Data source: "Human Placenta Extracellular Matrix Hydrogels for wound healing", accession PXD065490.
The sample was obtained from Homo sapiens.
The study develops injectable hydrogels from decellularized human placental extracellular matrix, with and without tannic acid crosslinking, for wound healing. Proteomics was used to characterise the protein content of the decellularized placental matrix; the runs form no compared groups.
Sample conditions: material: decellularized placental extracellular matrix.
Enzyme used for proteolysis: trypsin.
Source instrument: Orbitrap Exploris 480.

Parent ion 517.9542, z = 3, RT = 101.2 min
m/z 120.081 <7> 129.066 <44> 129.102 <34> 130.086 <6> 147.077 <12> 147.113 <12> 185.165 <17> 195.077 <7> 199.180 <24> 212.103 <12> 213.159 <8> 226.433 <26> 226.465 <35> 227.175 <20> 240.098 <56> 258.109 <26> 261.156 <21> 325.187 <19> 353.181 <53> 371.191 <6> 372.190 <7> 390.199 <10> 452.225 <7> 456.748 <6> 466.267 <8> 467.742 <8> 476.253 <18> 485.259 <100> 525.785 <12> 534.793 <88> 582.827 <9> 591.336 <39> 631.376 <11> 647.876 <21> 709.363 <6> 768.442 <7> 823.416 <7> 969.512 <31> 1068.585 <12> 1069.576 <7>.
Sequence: EQLLVGGSHLKENK
Assignment confidence: near certain, 99%
Molecular formula: C67H114N20O22
Mass error: -0.6 ppm
Share of listed intensity explained: 77%
Cleavages seen: 10 of 13
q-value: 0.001
Observed mass: 1550.841 Da
Peptide ends: one end was not made by the enzyme
Peak annotations:
m/z 120.081 <7>(unassigned) 129.066 <44>(unassigned) 129.102 <34>(y1-H2O) 130.086 <6>(y1-NH3) 147.077 <12>(unassigned) 147.113 <12>(y1) 185.165 <17>(int(LV-CO)) 195.077 <7>(unassigned) 199.180 <24>(int(LL-CO)) 212.103 <12>(unassigned) 213.159 <8>(int(LV)) 226.433 <26>(unassigned) 226.465 <35>(unassigned) 227.175 <20>(int(LL)) 240.098 <56>(b2-H2O) 258.109 <26>(b2) 261.156 <21>(y2) 325.187 <19>(unassigned) 353.181 <53>(b3-H2O) 371.191 <6>(b3) 372.190 <7>(y3-H2O) 390.199 <10>(y3) 452.225 <7>(unassigned) 456.748 <6>(y8++) 466.267 <8>(b4-H2O) 467.742 <8>(unassigned) 476.253 <18>(y9-H2O++) 485.259 <100>(y9++) 525.785 <12>(y10-H2O++) 534.793 <88>(y10++) 582.827 <9>(y11-NH3++) 591.336 <39>(y11++) 631.376 <11>(y5) 647.876 <21>(y12++) 709.363 <6>(unassigned) 768.442 <7>(y6) 823.416 <7>(unassigned) 969.512 <31>(y9) 1068.585 <12>(y10) 1069.576 <7>(unassigned).